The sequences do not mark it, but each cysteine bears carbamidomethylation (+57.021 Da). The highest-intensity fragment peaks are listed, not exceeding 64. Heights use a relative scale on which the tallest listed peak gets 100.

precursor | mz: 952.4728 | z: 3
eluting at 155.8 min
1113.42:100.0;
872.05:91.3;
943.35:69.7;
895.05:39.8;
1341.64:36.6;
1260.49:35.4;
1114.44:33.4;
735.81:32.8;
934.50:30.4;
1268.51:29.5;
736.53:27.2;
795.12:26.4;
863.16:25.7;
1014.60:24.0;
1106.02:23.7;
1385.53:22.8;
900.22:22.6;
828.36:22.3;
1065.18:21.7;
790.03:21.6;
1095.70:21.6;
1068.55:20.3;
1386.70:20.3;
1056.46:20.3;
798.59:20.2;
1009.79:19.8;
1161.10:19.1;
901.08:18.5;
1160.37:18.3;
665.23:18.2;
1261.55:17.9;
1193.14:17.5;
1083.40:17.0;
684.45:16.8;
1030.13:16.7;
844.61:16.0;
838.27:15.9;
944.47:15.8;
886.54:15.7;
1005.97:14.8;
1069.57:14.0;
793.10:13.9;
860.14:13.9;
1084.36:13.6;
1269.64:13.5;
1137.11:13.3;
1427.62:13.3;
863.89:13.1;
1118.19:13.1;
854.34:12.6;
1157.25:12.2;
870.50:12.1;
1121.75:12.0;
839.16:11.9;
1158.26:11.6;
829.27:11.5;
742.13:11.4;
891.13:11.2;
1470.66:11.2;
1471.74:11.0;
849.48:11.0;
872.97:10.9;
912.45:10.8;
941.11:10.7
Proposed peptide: VVFHPEFLNSTNPLFGLDYEDFVR
Estimated confidence: 0.99
Other possibilities: none
PTMs: none | Formula: C135H191N31O38 | Theoretical neutral mass: 2854.3966 Da | Precursor error: -0.0 ppm | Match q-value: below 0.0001 | Precursor neutral mass: 2854.397 Da
Explained peaks:
665.23: y5
684.45: b12-H2O++
735.81: y12++
793.10: y13++
798.59: b14++
828.36: y6
829.27: y6 isotope
872.05: b15++
943.35: y7
944.47: y7 isotope
1014.60: b18++
1056.46: y8
1083.40: b9
1084.36: b9 isotope
1113.42: y9
1114.44: y9 isotope
1260.49: y10
1261.55: y10 isotope
1341.64: b23++
1385.53: b12
1386.70: b12 isotope
1470.66: y12
1471.74: y12 isotope

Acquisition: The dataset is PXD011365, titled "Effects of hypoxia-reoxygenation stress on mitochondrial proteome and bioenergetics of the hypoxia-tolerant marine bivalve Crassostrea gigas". In terms of species, the sample is from Magallana gigas. Experimental condition: material: gill mitochondria; extract: phosphoprotein-enriched mitochondrial proteins. The enzyme used for digestion was trypsin. The experiment used CID for fragmentation. MS2 resolution: low (0.5 m/z tolerance).